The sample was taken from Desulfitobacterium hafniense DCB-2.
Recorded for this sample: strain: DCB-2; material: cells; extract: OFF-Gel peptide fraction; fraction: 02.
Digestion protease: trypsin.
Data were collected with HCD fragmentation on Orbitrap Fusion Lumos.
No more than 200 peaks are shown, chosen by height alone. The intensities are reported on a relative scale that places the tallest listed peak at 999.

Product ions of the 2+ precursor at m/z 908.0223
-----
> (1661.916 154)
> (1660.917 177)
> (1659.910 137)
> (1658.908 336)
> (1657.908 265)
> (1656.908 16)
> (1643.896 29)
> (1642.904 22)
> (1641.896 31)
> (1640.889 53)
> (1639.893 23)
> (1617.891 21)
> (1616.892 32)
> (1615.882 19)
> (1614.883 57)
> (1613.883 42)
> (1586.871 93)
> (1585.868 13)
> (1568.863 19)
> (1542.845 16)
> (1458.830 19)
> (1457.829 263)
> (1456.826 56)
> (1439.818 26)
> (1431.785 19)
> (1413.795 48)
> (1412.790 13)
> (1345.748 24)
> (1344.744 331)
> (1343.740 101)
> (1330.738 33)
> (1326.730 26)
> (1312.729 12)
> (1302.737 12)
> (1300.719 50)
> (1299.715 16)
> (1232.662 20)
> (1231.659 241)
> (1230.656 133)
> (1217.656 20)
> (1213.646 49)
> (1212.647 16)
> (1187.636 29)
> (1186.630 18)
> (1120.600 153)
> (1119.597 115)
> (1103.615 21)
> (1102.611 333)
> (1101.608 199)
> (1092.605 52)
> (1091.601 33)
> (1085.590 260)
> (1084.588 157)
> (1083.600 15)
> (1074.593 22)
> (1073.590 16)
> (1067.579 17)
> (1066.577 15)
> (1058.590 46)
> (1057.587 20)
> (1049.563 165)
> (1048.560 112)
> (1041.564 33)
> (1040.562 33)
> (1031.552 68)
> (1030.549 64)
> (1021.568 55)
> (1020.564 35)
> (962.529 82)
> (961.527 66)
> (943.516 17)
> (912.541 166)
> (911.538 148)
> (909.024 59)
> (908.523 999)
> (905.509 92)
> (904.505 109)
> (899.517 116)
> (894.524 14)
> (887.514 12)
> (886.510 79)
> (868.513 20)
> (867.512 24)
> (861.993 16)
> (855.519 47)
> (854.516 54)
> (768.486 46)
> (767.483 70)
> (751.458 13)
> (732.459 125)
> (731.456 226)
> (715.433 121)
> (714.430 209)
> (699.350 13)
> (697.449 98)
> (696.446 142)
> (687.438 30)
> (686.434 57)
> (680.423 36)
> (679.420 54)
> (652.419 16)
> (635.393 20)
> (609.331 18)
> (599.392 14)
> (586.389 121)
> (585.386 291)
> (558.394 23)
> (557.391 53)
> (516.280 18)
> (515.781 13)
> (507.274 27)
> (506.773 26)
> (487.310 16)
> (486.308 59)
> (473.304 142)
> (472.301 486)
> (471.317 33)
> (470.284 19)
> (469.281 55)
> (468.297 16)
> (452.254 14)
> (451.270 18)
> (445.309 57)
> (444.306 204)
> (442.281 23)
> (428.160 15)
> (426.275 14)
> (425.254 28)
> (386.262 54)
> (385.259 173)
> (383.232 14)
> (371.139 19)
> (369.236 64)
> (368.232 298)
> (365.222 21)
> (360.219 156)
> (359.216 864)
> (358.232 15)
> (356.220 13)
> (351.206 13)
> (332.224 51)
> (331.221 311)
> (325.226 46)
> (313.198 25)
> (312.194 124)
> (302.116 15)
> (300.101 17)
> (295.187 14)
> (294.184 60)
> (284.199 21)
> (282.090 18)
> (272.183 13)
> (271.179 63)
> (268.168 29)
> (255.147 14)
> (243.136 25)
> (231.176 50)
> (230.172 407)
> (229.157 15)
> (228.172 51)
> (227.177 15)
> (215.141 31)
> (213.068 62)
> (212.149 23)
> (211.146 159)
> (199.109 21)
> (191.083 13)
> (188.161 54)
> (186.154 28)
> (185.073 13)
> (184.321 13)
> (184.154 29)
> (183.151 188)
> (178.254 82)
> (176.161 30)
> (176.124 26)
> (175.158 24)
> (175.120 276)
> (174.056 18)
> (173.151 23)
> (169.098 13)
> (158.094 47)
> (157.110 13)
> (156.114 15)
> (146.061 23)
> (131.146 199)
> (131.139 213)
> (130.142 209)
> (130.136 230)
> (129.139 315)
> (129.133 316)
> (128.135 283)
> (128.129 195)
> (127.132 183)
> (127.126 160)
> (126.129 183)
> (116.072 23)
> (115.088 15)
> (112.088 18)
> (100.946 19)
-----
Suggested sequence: [TMT6plex]-EILEW[Trp->Kynurenin]GSAPLTPLR
Confidence: high, 90%
PTMs: a TMT 6/10/11-plex tag on the N-terminus and oxidation to kynurenine on W5
Formula: C80[13C]4H136N19[15N]O24
Calculated monoisotopic mass: 1814.0141 Da
Share of listed intensity explained: 61%
Cleavages seen: 12 of 13
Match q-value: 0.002
Fragment matches:
112.088: Imm-R-NH3
126.129: reporter ion
127.126: reporter ion
127.132: reporter ion
128.129: reporter ion
128.135: reporter ion
129.133: reporter ion
129.139: reporter ion
130.136: reporter ion
130.142: reporter ion
131.139: reporter ion
131.146: reporter ion
157.110: y1-H2O
158.094: y1-NH3
169.098: internal-AP
175.120: y1
176.124: y1 isotope
183.151: internal-PL-CO
184.154: internal-PL-CO isotope
199.109: internal-TP
211.146: internal-PL
212.149: internal-PL isotope
215.141: internal-LT
227.177: internal-IL
230.172: cleaved tag
231.176: cleaved tag isotope
243.136: internal-LE
271.179: y2-NH3
272.183: y2-NH3 isotope
294.184: internal-PLT-H2O
295.187: internal-PLT-H2O isotope
312.194: internal-PLT
313.198: internal-PLT isotope
331.221: a1
332.224: a1 isotope
356.220: internal-ILE
359.216: b1
360.219: b1 isotope
368.232: y3-NH3
369.236: y3-NH3 isotope
383.232: internal-APLT
385.259: y3
386.262: y3 isotope
444.306: a2
445.309: a2 isotope
468.297: y4-H2O
469.281: y4-NH3
470.284: y4-NH3 isotope
472.301: b2
473.304: b2 isotope
486.308: y4
487.310: y4 isotope
557.391: a3
558.394: a3 isotope
585.386: b3
586.389: b3 isotope
599.392: y5
679.420: y6-NH3
680.423: y6-NH3 isotope
686.434: a4
687.438: a4 isotope
696.446: y6
697.449: y6 isotope
714.430: b4
715.433: b4 isotope
767.483: y7
768.486: y7 isotope
854.516: y8
855.519: y8 isotope
904.505: b5
905.509: b5 isotope
911.538: y9
912.541: y9 isotope
943.516: b6-H2O
961.527: b6
1020.564: a7
1030.549: b7-H2O
1031.552: b7-H2O isotope
1048.560: b7
1083.600: y10-H2O
1084.588: y10-NH3
1091.601: a8
1101.608: y10
1119.597: b8
1120.600: b8 isotope
1212.647: y11-H2O
1230.656: y11
1343.740: y12
1456.826: y13